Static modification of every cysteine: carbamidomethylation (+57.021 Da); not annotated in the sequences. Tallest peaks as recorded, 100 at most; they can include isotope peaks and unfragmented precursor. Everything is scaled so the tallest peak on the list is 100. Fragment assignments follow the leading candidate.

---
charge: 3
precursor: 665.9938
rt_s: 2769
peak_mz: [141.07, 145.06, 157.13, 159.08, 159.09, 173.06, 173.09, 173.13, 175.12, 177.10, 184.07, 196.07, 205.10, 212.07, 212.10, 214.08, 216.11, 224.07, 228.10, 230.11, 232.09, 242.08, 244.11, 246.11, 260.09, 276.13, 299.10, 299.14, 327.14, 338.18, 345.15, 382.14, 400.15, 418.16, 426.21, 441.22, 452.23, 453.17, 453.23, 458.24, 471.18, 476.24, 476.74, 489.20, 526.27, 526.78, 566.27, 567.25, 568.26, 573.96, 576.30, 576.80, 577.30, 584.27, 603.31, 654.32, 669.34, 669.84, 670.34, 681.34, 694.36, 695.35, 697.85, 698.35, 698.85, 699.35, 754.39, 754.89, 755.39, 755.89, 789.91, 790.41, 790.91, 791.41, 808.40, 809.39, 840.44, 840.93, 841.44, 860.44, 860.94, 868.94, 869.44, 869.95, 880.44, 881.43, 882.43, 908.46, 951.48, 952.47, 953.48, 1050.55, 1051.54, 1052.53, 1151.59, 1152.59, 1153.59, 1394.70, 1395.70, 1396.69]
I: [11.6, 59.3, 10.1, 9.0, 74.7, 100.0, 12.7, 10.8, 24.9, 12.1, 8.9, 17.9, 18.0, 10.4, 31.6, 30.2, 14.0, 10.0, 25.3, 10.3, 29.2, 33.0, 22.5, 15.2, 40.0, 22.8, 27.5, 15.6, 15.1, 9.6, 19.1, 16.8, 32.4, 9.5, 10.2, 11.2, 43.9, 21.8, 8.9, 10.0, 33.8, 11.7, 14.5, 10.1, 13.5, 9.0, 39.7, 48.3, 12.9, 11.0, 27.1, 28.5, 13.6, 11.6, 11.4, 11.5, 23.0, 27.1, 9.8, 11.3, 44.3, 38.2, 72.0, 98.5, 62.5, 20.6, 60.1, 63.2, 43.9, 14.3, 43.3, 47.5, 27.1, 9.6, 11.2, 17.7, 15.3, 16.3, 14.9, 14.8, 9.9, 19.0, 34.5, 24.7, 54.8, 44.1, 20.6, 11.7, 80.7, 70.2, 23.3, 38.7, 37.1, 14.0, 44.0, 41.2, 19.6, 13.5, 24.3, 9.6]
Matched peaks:
- y1 +R, 175.12
- y2 +Y, 338.18
- y3 +N, 452.23
- y4 +N, 566.27
- y5 +K, 694.36
- y6 +W, 880.44
- y7 +A, 951.48
- y7²⁺, 476.24
- y8 +V, 1050.55
- y9 +T, 1151.59
- y9²⁺, 576.30
- y10²⁺ +W, 669.34
- y11 +G, 1394.70
- y11²⁺, 697.85
- y12²⁺ +L, 754.39
- y13²⁺ +A, 789.91
- y14²⁺ +T, 840.44
- y15²⁺ +G, 868.94
- b2 +DG, 173.06
- b3 +S, 260.09
- b5 +GT, 418.16
- b6 +A, 489.20
- y15-NH3²⁺, 860.44
- b3-H2O, 242.08
- b4-H2O, 299.10
- b5-H2O, 400.15
- b6-H2O, 471.18
- b7-H2O, 584.27
- a2, 145.06
- a3, 232.09
- int. GT-H2O, 141.07
- int. GT, 159.08
- int. TA, 173.09
- int. GTA-H2O, 212.10
- int. GW-CO, 216.11
- int. SGT-H2O, 228.10
- int. GTA, 230.11
- int. GW, 244.11
- int. SGT, 246.11
- int. GWT-H2O, 327.14
- int. GWT, 345.15
- int. LGWT, 458.24
- immonium W, 159.09
- y3 isotope, 453.23
- y9²⁺ isotope, 576.80
- y9²⁺ 2nd isotope, 577.30
- y10²⁺ isotope, 669.84
- y10²⁺ 2nd isotope, 670.34
- y11²⁺ isotope, 698.35
- y11²⁺ 2nd isotope, 698.85
- y11²⁺ 3rd isotope, 699.35
- y12²⁺ isotope, 754.89
- y12²⁺ 2nd isotope, 755.39
- y12²⁺ 3rd isotope, 755.89
- y13²⁺ isotope, 790.41
- y13²⁺ 2nd isotope, 790.91
- y13²⁺ 3rd isotope, 791.41
- y15-NH3²⁺ isotope, 860.94
- y15²⁺ isotope, 869.44
- y15²⁺ 2nd isotope, 869.95
- y9 isotope, 1152.59
- y9 2nd isotope, 1153.59
Peptide: DGSGTALGWTVAWKNNYR
Assignment confidence: 0.99
PTMs: none
Molecular formula: C89H130N26O27
Monoisotopic mass: 1994.9599 Da
Precursor error: -0.2 ppm
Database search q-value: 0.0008
Source protein: Streptavidin (P22629)
Protein positions: 91-108
Stretches of unproven order: D1-G2

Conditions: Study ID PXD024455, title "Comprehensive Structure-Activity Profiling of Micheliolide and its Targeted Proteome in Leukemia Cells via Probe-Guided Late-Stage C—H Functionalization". The material is from Homo sapiens. Conditions of this sample: strain: M9-ENL1; material: cell lysate; extract: neutravidin pull-down with biotinylated micheliolide probe. Enzyme: trypsin. Fragmentation: HCD; instrument: Q Exactive Plus.